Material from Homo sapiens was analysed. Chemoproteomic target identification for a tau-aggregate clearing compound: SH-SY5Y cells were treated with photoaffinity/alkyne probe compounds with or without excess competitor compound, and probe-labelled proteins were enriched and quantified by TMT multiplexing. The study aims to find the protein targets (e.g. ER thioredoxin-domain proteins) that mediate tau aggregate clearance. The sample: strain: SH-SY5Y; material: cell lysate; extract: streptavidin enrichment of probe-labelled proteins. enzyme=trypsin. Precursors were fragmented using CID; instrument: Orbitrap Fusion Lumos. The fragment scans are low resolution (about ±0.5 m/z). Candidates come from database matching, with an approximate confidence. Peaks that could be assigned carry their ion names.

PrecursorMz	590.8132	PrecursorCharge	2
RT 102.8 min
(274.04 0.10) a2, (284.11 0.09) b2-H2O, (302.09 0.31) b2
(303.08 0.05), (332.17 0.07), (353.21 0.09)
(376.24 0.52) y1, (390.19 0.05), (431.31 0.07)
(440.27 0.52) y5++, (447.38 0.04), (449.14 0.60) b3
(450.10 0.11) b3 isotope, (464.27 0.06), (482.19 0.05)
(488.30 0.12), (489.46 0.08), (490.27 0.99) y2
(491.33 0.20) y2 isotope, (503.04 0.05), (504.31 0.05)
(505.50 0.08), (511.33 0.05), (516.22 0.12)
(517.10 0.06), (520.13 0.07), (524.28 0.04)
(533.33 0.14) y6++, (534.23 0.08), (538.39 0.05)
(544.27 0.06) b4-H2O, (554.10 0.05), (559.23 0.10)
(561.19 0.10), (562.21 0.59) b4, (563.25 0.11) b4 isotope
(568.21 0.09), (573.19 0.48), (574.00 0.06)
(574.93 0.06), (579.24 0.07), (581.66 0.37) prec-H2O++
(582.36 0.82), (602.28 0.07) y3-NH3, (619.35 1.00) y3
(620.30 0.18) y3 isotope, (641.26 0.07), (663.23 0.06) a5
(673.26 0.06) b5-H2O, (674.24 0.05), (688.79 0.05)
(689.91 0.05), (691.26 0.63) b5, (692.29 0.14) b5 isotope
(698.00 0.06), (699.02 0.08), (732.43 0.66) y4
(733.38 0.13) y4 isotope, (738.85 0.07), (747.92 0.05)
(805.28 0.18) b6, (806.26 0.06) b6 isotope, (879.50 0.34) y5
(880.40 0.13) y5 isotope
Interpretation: DWFLENK[TMT6plex]
Chance of being right: 99%
Calculated mass: 1179.6127 Da; Precursor error: -0.7 ppm; Intensity explained: 70%; Bond coverage: 6 of 6; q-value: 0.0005; Measured neutral mass: 1179.612 Da; Order not shown by the fragments: none